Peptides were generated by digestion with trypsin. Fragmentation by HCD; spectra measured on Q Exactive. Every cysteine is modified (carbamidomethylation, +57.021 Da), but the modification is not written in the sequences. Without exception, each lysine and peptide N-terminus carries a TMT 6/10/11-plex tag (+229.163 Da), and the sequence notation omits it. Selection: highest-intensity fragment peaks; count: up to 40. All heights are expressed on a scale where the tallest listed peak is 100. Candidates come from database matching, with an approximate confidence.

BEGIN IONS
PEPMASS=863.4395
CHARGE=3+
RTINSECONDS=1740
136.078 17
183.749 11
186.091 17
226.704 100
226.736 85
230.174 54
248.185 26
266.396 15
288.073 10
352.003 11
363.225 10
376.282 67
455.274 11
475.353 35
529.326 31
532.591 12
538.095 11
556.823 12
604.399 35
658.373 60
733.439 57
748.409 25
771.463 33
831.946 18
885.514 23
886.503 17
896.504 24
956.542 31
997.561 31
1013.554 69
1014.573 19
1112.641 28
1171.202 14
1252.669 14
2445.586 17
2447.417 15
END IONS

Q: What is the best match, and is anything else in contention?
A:
1) ALDEINAGVCDGM(+15.99)TYEEVK - 99%

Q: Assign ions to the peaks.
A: 376.28 is y1 | 475.35 is y2 | 604.40 is y3 | 733.44 is y4 | 896.50 is y5 | 997.56 is y6 | 529.33 is b3 | 658.37 is b4 | 771.46 is b5 | 885.51 is b6 | 956.54 is b7 | 1013.55 is b8 | 1112.64 is b9 | 186.09 is int(NA) | 136.08 is immonium Y | 230.17 is whole tag | 886.50 is b6 iso1 | 1014.57 is b8 iso1

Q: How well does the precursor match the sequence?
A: Error +16.0 ppm vs. calculated m/z 863.4257.

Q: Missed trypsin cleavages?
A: No, none.